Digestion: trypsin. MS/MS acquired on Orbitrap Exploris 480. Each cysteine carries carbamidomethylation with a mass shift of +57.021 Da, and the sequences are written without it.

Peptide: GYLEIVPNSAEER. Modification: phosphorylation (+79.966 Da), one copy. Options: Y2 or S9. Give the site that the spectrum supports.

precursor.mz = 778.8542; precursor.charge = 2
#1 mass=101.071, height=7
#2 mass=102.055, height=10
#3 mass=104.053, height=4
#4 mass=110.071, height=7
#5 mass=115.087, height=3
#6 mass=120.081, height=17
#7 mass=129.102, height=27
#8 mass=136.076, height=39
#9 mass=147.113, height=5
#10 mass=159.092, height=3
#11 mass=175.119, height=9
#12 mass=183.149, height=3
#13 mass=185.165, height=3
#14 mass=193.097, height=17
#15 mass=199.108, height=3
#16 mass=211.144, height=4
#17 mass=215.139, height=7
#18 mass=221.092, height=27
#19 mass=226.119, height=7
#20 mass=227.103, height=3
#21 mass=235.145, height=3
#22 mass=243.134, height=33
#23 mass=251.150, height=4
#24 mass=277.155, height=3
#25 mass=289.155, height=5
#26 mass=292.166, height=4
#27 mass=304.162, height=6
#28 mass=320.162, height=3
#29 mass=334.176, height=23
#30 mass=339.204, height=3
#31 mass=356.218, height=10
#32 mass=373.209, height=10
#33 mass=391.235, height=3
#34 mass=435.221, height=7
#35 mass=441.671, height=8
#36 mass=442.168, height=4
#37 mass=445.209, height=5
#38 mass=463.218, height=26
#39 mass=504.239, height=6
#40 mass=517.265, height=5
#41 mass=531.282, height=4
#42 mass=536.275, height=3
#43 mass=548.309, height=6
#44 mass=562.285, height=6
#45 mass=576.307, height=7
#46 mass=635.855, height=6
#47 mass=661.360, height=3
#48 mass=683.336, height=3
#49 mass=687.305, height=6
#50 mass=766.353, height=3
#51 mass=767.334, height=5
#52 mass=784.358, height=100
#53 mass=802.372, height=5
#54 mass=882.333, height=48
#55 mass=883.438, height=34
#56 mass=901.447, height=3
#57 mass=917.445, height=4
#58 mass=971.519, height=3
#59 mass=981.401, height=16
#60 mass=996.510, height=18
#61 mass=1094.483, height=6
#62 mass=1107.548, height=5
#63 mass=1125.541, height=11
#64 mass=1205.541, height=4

The peptide is GYLEIVPNS(+79.97)AEER; the site is S9. Agreement with b2 at 221.092, b4 at 463.218 and y7 at 882.333 is found for S9 but not for Y2.

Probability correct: 0.99
Interpreted peaks:
784.358 → y7-H3PO4
882.333 → y7
136.076 → imm. Y
883.438 → y8-H3PO4
243.134 → internal-LE
221.092 → b2
463.218 → b4
334.176 → b3
996.510 → y9-H3PO4
193.097 → a2
981.401 → y8
1125.541 → y10-H3PO4
102.055 → imm. E
356.218 → internal-LEI
175.119 → y1
441.671 → y7^2
576.307 → b5
215.139 → internal-LE-CO
435.221 → a4
1094.483 → y9
548.309 → a5
504.239 → y4
304.162 → y2
687.305 → y6-H3PO4
445.209 → b4-H2O
277.155 → internal-YL